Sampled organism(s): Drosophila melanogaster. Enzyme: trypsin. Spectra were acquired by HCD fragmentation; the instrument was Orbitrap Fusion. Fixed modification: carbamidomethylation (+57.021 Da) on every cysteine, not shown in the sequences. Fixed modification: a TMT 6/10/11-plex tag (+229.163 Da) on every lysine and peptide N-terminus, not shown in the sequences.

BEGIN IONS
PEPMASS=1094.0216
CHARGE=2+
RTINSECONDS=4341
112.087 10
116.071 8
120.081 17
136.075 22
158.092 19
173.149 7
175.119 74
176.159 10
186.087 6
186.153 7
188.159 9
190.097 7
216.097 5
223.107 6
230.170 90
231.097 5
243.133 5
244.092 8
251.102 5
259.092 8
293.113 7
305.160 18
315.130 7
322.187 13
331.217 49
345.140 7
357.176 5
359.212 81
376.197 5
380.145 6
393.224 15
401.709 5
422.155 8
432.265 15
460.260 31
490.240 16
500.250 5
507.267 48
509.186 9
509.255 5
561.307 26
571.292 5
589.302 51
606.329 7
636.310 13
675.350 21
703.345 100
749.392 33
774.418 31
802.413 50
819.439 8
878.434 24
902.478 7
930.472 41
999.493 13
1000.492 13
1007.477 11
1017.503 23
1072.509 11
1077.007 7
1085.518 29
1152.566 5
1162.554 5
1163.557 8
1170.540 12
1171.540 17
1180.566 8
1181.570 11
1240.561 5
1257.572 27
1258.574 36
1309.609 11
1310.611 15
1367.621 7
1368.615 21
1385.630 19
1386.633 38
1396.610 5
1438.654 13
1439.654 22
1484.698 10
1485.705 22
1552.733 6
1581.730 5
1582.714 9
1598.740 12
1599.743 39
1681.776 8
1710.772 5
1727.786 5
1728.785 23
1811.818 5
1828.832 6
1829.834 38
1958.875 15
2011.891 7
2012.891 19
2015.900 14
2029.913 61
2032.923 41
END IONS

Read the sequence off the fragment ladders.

Neutral mass 2186.029 Da (precursor m/z 1094.0216, 2+).

Reading from the C-terminal end, the y series starts at water plus a proton (19.018):
y1 175.119: +156.101 = R
y2 322.187: +147.068 = F
y3 393.224: +71.037 = A
y4 507.267: +114.043 = N
y5 636.310: +129.043 = E
y6 749.392: +113.082 = L/I
y7 878.434: +129.042 = E
y8 1007.477: +129.043 = E
y9 1170.540: +163.063 = Y
y10 1257.572: +87.032 = S
y11 1385.630: +128.058 = Q
y12 1484.698: +99.068 = V
y13 1598.740: +114.042 = N
y14 1727.786: +129.046 = E
y15 1828.832: +101.046 = T
MH+ minus the last y ion: 358.20 = E with the terminal +229.16

From a start of one proton (1.007), the b ions read from the N-terminal end:
b1 359.212: +358.205 = E with the terminal +229.16
b2 460.260: +101.048 = T
b3 589.302: +129.042 = E
b4 703.345: +114.043 = N
b5 802.413: +99.068 = V
b6 930.472: +128.059 = Q
b7 1017.503: +87.031 = S
b8 1180.566: +163.063 = Y
b9 1309.609: +129.043 = E
b10 1438.654: +129.045 = E

The peptide matched here is ETENVQSYEEIENAFR; its mass is calculated as 2186.033 Da. The masses do not tell L from I, so that choice is not read from the ladders.

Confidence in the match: 0.99
Interpreted peaks: 112.087 = immonium R-NH3; 120.081 = immonium F; 136.075 = immonium Y; 158.092 = y1-NH3; 175.119 = y1; 186.087 = internal-NA; 216.097 = internal-QS; 223.107 = internal-SY-CO; 230.170 = tag ion; 231.097 = internal-TE; 243.133 = internal-EI; 244.092 = internal-EN; 251.102 = internal-SY; 259.092 = internal-EE; 293.113 = internal-YE; 305.160 = y2-NH3; 315.130 = internal-ENA; 322.187 = y2; 331.217 = a1; 345.140 = internal-TEN; 357.176 = internal-IEN; 359.212 = b1; 376.197 = y3-NH3; 380.145 = internal-SYE; 393.224 = y3; 422.155 = internal-YEE; 432.265 = a2; 460.260 = b2; 490.240 = y4-NH3; 507.267 = y4; 509.186 = internal-SYEE; 561.307 = a3; 571.292 = b3-H2O; 589.302 = b3; 636.310 = y5; 675.350 = a4; 703.345 = b4; 749.392 = y6; 774.418 = a5; 802.413 = b5; 878.434 = y7; 902.478 = a6; 930.472 = b6; 999.493 = b7-H2O; 1000.492 = b7-H2O isotope; 1007.477 = y8; 1017.503 = b7; 1085.518 = precursor-NH3++; 1152.566 = a8; 1162.554 = b8-H2O; 1170.540 = y9; 1171.540 = y9 isotope; 1180.566 = b8; 1181.570 = b8 isotope; 1257.572 = y10; 1258.574 = y10 isotope; 1309.609 = b9; 1310.611 = b9 isotope; 1367.621 = y11-H2O; 1368.615 = y11-NH3; 1385.630 = y11; 1438.654 = b10; 1439.654 = b10 isotope; 1484.698 = y12; 1598.740 = y13; 1727.786 = y14; 1811.818 = y15-NH3; 1828.832 = y15